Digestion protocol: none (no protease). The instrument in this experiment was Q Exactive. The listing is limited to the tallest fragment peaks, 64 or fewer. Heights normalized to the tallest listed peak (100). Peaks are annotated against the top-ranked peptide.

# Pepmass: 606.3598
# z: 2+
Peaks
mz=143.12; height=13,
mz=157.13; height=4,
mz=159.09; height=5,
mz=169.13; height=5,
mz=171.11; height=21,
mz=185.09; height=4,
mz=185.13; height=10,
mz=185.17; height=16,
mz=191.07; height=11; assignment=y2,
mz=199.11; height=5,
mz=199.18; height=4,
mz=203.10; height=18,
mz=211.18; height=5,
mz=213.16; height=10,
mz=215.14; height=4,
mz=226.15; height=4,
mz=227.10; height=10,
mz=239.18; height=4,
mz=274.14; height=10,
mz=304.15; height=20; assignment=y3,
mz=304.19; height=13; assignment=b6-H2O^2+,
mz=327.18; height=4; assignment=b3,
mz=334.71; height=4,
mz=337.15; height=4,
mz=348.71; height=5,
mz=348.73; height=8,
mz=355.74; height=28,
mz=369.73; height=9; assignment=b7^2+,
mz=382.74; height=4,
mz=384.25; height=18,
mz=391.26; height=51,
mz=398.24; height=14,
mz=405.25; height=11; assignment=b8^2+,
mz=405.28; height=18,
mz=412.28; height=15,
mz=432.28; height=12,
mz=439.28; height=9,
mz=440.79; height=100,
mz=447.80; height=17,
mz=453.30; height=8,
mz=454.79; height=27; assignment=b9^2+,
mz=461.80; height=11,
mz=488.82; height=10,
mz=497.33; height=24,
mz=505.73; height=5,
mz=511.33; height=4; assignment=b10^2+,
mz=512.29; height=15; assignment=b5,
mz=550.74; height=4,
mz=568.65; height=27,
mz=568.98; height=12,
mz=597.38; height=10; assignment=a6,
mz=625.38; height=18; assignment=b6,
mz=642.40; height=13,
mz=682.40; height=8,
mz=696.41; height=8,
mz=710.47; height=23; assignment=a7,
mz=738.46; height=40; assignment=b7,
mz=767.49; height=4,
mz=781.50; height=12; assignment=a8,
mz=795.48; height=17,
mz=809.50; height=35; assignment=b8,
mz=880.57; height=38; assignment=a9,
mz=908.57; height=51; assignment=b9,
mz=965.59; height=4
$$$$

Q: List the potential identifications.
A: [+42.0106]-AGRGKLIAVIGD, 0.99